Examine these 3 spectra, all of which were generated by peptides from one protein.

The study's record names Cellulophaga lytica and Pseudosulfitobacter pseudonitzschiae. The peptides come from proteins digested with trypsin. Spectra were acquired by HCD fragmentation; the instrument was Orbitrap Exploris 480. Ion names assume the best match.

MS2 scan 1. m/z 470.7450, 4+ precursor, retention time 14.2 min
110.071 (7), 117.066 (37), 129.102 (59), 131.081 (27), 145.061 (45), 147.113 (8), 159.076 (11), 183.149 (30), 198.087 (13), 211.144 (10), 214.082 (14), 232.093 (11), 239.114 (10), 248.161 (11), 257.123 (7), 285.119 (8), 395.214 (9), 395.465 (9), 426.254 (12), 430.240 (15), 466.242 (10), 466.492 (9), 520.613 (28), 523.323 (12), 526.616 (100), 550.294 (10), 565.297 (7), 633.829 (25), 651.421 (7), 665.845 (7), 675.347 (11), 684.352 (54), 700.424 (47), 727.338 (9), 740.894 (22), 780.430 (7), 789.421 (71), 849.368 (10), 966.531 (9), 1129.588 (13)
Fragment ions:
- 147.113: y1
- 248.161: y2
- 523.323: y4
- 651.421: y5
- 426.254: y7^2
- 966.531: y8
- 1129.588: y9
- 565.297: y9^2
- 633.829: y10^2
- 684.352: y11^2
- 740.894: y12^2
- 789.421: y13^2
- 526.616: y13^3
- 550.294: y14^3
- 145.061: b2
- 232.093: b3
- 129.102: y1-H2O
- 675.347: y11-H2O^2
- 214.082: b3-H2O
- 285.119: b4-H2O
- 117.066: a2
- 466.242: p-H2O^4
- 466.492: p-NH3^4
- 131.081: internal SA-CO
- 159.076: internal SA
- 183.149: internal PI-CO
- 211.144: internal PI
- 239.114: internal TH
- 727.338: internal PITHYD
- 110.071: imm. H
Match: SGSAPITHYDAEKFKTK [confident, 99%]

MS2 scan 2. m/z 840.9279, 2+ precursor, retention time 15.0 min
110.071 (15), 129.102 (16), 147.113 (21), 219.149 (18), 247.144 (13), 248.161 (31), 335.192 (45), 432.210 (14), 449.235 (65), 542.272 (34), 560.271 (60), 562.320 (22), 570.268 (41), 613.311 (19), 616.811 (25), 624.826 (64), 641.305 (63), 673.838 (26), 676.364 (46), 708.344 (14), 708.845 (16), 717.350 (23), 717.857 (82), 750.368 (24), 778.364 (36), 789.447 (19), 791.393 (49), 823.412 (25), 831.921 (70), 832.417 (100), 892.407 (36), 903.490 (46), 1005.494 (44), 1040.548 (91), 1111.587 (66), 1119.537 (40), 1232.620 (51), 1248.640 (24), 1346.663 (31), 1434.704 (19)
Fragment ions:
- 147.113: y1
- 248.161: y2
- 335.192: y3
- 449.235: y4
- 562.320: y5
- 676.364: y6
- 789.447: y7
- 903.490: y8
- 1040.548: y9
- 1111.587: y10
- 1248.640: y11
- 624.826: y11^2
- 1434.704: y13
- 717.857: y13^2
- 791.393: y14^2
- 247.144: b2
- 570.268: b5
- 641.305: b6
- 778.364: b7
- 892.407: b8
- 1005.494: b9
- 1119.537: b10
- 560.271: b10^2
- 1232.620: b11
- 616.811: b11^2
- 1346.663: b12
- 673.838: b12^2
- 717.350: b13^2
- 129.102: y1-H2O
- 432.210: y4-NH3
- 708.344: b13-H2O^2
- 219.149: a2
- 542.272: a5
- 613.311: a6
- 750.368: a7
- 831.921: p-H2O^2
- 832.417: p-NH3^2
- 110.071: imm. H
- 708.845: b13-H2O^2+i
Match: VFGEHAHNININSTK [confident, 99%]

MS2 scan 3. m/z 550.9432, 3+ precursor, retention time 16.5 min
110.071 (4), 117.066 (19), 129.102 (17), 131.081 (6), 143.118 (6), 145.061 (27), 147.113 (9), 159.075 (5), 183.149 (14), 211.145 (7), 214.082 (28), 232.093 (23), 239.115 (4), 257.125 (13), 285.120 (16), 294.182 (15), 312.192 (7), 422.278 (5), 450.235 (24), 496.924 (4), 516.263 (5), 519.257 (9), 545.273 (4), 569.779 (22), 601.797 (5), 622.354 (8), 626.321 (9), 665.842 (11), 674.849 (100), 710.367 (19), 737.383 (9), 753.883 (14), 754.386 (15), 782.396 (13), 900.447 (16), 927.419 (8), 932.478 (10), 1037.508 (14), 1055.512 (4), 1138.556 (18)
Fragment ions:
- 147.113: y1
- 294.182: y2
- 422.278: y3
- 622.354: y5
- 737.383: y6
- 900.447: y7
- 1037.508: y8
- 519.257: y8^2
- 1138.556: y9
- 569.779: y9^2
- 626.321: y10^2
- 674.849: y11^2
- 710.367: y12^2
- 753.883: y13^2
- 782.396: y14^2
- 145.061: b2
- 232.093: b3
- 129.102: y1-H2O
- 665.842: y11-H2O^2
- 214.082: b3-H2O
- 285.120: b4-H2O
- 117.066: a2
- 131.081: internal SA-CO
- 159.075: internal SA
- 183.149: internal PI-CO
- 211.145: internal PI
- 239.115: internal TH
- 312.192: internal PIT
- 110.071: imm. H
- 754.386: y13^2+i
Match: SGSAPITHYDAEKFK [confident, 99%]

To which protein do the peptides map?
3-oxoacyl-[acyl-carrier-protein] synthase 2 (Celly_1253, F0RGQ2, Cellulophaga lytica).

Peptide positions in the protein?
SGSAPITHYDAEKFK (33-47), SGSAPITHYDAEKFKTK (33-49), VFGEHAHNININSTK (323-337).

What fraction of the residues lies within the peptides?
8% of the protein: 32 of 416 residues.